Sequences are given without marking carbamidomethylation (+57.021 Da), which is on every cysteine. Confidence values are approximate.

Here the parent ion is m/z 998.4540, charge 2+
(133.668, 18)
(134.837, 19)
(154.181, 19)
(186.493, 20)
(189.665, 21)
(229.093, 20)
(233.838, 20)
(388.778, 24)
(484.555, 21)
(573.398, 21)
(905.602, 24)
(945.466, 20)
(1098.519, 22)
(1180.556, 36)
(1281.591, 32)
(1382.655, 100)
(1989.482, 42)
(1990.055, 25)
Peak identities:
* 229.09 = b(2)
* 1180.56 = y(10)
* 1281.59 = y(11)
* 1382.66 = y(12)
Peptide call: NNEQQTTNTAQDFTEVR
Est. probability: 0.90
Modified residues: none
Calculated monoisotopic mass: 1994.8930 Da
Explained intensity: 37%
Protein match: Hermansky-Pudlak syndrome 5 protein homolog (LOC113500010, A0A7E5W720)
Residues: 218-234
Residues whose order the peaks leave open: E3-Q5, N8-R17

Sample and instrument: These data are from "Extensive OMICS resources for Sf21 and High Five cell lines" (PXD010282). Organisms in this study: Spodoptera frugiperda and Trichoplusia ni. The digesting enzyme was trypsin. Fragments with a clear isotope pattern were recalculated as singly charged ions.